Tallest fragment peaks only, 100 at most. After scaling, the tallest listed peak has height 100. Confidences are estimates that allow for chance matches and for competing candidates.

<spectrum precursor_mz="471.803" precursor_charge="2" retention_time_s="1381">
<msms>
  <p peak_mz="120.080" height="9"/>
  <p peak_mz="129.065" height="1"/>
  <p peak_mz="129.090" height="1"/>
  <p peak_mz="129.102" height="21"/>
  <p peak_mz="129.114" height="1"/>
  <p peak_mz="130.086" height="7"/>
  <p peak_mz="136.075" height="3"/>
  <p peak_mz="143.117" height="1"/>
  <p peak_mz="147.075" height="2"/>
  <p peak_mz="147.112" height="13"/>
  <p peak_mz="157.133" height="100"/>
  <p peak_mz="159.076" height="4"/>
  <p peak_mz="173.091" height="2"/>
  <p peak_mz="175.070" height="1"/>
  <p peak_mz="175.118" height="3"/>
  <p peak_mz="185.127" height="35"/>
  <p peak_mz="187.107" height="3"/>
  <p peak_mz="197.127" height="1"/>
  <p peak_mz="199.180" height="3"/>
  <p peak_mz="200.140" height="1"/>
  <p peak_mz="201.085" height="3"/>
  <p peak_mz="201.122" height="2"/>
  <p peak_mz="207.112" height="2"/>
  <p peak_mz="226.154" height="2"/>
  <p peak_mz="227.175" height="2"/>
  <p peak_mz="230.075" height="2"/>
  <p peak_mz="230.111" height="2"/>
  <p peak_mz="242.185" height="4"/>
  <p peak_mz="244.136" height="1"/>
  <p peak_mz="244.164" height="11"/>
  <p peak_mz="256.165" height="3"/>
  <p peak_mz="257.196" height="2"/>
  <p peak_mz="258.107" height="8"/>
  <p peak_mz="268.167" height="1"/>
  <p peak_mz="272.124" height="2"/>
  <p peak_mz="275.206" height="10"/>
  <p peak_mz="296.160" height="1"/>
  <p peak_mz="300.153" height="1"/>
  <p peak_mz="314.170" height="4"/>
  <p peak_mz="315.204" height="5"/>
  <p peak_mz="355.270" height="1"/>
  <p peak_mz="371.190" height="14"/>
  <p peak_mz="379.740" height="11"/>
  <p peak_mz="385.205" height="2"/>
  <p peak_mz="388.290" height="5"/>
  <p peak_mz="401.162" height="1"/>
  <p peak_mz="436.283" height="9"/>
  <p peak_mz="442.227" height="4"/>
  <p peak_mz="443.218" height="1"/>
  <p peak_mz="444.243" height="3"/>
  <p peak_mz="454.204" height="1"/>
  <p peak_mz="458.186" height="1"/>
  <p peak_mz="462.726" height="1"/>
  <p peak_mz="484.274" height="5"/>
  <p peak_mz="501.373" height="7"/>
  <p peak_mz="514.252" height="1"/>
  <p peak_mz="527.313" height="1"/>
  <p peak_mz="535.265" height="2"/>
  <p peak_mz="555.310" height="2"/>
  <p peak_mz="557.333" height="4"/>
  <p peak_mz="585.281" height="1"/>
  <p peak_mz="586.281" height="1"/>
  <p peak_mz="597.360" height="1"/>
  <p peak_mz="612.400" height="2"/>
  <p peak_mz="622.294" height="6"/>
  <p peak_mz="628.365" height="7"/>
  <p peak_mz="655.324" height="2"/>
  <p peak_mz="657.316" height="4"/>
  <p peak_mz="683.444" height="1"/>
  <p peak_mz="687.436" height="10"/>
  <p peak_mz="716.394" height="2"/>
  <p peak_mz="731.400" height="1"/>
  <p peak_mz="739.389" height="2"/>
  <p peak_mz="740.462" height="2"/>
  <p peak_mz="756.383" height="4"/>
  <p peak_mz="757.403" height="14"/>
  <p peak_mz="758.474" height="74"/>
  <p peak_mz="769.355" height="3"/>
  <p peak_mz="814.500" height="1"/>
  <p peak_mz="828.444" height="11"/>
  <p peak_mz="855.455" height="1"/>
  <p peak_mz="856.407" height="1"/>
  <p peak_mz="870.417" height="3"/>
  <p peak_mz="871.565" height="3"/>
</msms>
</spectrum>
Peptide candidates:
1) AIAE[Carbamidomethyl]LIKK | toss-up, 45%
2) AIAE[Carbamidomethyl]LLKK | toss-up, 45%
Mass alone cannot separate the I and L versions.
Fragment matches for the first candidate:
| m/z | ion |
|---|---|
| 147.112 | y(1) |
| 275.206 | y(2) |
| 388.290 | y(3) |
| 501.373 | y(4) |
| 687.436 | y(5) |
| 758.474 | y(6) |
| 379.740 | y(6)(2+) |
| 871.565 | y(7) |
| 436.283 | y(7)(2+) |
| 185.127 | b(2) |
| 256.165 | b(3) |
| 442.227 | b(4) |
| 555.310 | b(5) |
| 129.102 | y(1)-18 |
| 130.086 | y(1)-17 |
| 257.196 | y(2)-18 |
| 740.462 | y(6)-18 |
| 157.133 | a(2) |
| 527.313 | a(5) |
| 199.180 | internal LI-28 |
| 227.175 | internal LI |
| 230.111 | internal AE[Carbamidomethyl]-28 |
| 242.185 | internal IK |
| 258.107 | internal AE[Carbamidomethyl] |
| 300.153 | internal E[Carbamidomethyl]L |
| 355.270 | internal LIK |
| 371.190 | internal IAE[Carbamidomethyl] |
| 484.274 | internal IAE[Carbamidomethyl]L |

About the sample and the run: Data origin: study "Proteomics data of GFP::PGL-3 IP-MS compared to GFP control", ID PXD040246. Organism(s): Caenorhabditis elegans. Conditions of this sample: material: embryos; treatment: heat stress (26 °C); extract: GFP-Trap immunoprecipitation. The protein sample was treated with trypsin for digestion. Instrument used: Orbitrap Exploris 480. Fragmentation used: HCD.